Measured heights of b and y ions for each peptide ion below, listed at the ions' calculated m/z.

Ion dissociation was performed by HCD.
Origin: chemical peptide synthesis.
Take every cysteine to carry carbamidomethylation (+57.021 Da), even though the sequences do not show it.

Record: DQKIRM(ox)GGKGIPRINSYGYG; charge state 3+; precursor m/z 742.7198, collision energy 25
239.103 40 y2
244.093 10 b2
515.777 30 b9^2
600.830 70 b11^2
966.018 30 b17^2
994.528 100 b18^2
1026.500 40 y9

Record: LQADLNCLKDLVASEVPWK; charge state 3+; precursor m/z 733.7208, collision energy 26
242.150 37 b2
313.187 6 b3
428.214 3 b4
430.245 19 y3
529.313 5 y4
541.298 2 b5
586.292 11 b10^2
642.834 8 b11^2
655.341 1 b6
658.356 4 y5
692.369 5 b12^2
727.887 3 b13^2
745.388 15 y6
772.911 2 y13^2
815.372 2 b7
816.425 30 y7
829.932 6 y14^2
835.925 2 b15^2
886.474 9 y15^2
915.493 14 y8
928.456 2 b8
943.988 16 y16^2
979.506 100 y17^2
1028.578 1 y9
1043.536 8 y18^2
1143.604 3 y10
1284.662 2 b11

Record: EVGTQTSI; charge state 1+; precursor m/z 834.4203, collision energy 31
132.102 30 y1
219.134 91 y2
229.118 91 b2
286.140 48 b3
320.182 61 y3
387.187 100 b4
448.240 83 y4
515.246 74 b5

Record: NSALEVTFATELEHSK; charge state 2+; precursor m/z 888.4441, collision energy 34
147.113 28 y1
202.082 92 b2
273.119 100 b3
371.204 59 y3
386.203 26 b4
500.246 22 y4
515.246 21 b5
613.330 19 y5
614.314 9 b6
742.373 18 y6
843.421 27 y7
914.458 28 y8
1061.526 38 y9
1162.574 72 y10
1163.558 34 b11
1261.642 35 y11
1390.685 16 y12
1503.769 10 y13

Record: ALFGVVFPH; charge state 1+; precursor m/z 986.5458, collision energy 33
156.077 72 y1
185.128 5 b2
253.130 100 y2
332.197 7 b3
389.218 24 b4
400.198 22 y3
488.287 42 b5
499.266 8 y4
587.355 14 b6
655.356 3 y6
734.424 3 b7

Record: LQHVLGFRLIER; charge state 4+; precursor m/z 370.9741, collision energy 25
175.119 6 y1
379.209 18 b3
413.916 17 y10^3
417.246 6 y3
445.764 100 y7^2
456.602 8 y11^3
478.277 6 b4
502.306 65 y8^2
530.330 3 y4
551.840 48 y9^2
620.370 5 y10^2